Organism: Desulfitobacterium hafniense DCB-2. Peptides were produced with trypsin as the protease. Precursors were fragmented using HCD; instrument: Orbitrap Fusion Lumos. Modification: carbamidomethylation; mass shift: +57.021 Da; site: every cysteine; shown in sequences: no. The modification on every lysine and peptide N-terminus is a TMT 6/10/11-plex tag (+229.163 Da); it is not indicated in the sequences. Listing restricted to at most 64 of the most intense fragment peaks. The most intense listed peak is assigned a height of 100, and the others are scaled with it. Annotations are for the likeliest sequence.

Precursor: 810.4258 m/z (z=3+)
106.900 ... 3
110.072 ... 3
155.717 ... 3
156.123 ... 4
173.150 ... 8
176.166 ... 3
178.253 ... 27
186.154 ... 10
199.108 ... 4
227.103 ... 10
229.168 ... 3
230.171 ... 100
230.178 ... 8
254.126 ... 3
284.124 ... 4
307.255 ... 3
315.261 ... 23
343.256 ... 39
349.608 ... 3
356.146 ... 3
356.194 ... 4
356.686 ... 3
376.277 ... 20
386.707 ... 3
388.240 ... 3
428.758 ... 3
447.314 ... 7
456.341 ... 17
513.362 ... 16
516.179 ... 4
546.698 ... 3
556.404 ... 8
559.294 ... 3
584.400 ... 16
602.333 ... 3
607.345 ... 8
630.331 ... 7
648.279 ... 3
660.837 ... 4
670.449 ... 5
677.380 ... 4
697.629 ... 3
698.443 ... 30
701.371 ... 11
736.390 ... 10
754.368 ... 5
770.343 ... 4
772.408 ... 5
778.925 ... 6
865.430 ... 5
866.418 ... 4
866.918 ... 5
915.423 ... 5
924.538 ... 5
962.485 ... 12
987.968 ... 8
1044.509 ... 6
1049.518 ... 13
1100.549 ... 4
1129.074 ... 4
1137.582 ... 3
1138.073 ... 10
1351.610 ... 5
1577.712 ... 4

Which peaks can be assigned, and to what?
mz,ion
230.171,whole tag
284.124,internal PEG
315.261,a1
343.256,b1
356.146,internal PEE
356.194,internal IGAN
376.277,y1
447.314,y2
456.341,b2
513.362,b3
516.179,internal PEEC
556.404,a4
584.400,b4
607.345,y3
670.449,a5
698.443,b5
736.390,y4
865.430,y5
866.418,y13²⁺
866.918,y13²⁺ iso1
924.538,b7
962.485,y6
1049.518,y7

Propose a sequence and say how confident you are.
LIGANPEGENRSPEECAK
Chance of being right: 0.99

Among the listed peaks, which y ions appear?
y1, y2, y3, y4, y5, y6, y7 and y13.

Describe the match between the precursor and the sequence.
Calculation gives m/z 810.4213, hence an error of +5.5 ppm.